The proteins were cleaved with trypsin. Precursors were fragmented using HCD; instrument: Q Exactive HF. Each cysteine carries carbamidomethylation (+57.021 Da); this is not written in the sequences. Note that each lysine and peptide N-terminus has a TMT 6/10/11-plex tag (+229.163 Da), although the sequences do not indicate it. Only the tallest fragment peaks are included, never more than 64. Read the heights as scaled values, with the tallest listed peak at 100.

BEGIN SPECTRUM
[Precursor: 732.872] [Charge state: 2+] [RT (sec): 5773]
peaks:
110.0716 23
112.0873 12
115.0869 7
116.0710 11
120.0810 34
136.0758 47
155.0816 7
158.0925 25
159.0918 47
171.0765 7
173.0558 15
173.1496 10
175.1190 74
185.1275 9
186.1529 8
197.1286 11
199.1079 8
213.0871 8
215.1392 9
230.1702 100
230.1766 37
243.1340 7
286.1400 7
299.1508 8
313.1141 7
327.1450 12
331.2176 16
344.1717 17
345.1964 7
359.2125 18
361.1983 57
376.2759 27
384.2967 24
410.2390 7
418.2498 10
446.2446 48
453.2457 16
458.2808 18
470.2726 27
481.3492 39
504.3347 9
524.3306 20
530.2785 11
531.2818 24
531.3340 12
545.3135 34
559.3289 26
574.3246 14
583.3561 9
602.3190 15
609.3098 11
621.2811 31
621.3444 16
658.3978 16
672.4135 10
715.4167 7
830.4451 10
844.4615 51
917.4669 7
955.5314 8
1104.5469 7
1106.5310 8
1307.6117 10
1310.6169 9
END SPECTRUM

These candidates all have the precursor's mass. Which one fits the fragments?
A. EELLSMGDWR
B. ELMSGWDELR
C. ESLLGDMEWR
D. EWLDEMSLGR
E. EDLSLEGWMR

Choice C, ESLLGDMEWR.

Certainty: 0.99
Peaks accounted for:
R-NH3 immonium 112.0873
y1-NH3 158.0925
W immonium 159.0918
y1 175.1190
whole tag 230.1702
internal LGD 286.1400
a1 331.2176
y2-NH3 344.1717
b1 359.2125
y2 361.1983
a2 418.2498
b2 446.2446
a3 531.3340
b3 559.3289
y4 621.2811
b4 672.4135
b6 844.4615
b8 1104.5469
y9 1106.5310